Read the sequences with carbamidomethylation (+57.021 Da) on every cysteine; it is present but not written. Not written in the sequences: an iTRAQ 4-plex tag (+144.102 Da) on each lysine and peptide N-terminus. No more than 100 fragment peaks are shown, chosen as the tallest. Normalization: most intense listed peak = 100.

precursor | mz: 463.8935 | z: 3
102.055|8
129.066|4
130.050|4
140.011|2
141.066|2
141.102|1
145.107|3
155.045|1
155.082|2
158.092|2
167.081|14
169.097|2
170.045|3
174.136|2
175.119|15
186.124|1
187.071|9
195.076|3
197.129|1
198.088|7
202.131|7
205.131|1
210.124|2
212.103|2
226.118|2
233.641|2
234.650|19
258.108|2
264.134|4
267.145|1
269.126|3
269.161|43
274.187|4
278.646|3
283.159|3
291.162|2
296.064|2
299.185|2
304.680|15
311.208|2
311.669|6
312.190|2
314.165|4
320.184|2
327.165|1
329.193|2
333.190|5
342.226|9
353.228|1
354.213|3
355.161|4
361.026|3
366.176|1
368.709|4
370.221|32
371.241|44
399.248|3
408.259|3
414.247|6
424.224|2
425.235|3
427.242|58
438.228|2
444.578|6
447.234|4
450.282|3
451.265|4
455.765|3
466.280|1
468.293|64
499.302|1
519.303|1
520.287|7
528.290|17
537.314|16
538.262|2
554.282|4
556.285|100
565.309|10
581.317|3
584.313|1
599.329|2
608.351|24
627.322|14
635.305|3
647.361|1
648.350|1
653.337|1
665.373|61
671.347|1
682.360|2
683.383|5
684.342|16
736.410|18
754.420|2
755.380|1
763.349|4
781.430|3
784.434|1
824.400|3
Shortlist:
1. GPAGEAGAS[Phospho]PPVR (99%)
Modifications: phosphorylation on S9
Calculated mass: 1388.6571 Da
Backbone bonds with an ion: 12 of 12
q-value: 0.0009
From protein: Beta-2-syntrophin (SNTB2, Q13425)
Taxon: Homo sapiens
Observed mass: 1388.659 Da
Annotated peaks:
y1	175.119
y2	274.187
y3	371.241
y3++	186.124
y4	468.293
y4++	234.650
y7	763.349
b1	202.131
b2	299.185
b3	370.221
b4	427.242
b5	556.285
b6	627.322
b7	684.342
b8	755.380
y1-NH3	158.092
y3-H2O	353.228
y3-NH3	354.213
y4-H2O	450.282
y4-NH3	451.265
y5-H3PO4	537.314
y5-H3PO4++	269.161
y6-H3PO4	608.351
y6-H3PO4++	304.680
y7-H3PO4	665.373
y7-H3PO4++	333.190
y8-H3PO4	736.410
y8-H3PO4++	368.709
b9-H3PO4	824.400
a1	174.136
a3	342.226
a4	399.248
a5	528.290
a6	599.329
internal AG	129.066
internal PA-CO	141.102
internal PA	169.097
internal GE	187.071
internal PV	197.129
internal PAG	226.118
internal AGE	258.108
internal GAS[Phospho]	296.064
internal PAGE	355.161
E immonium	102.055
cleaved tag	145.107

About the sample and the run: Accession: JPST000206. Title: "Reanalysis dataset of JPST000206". The sample was prepared from Homo sapiens. The sample: strain: HCT116; material: cells; extract: IMAC phosphopeptide enrichment; itraq mix: metastatic clone (116, 117) and non-metastatic parent clone (114, 115). The proteins underwent trypsin digestion. For these measurements the instrument was LTQ Orbitrap Velos.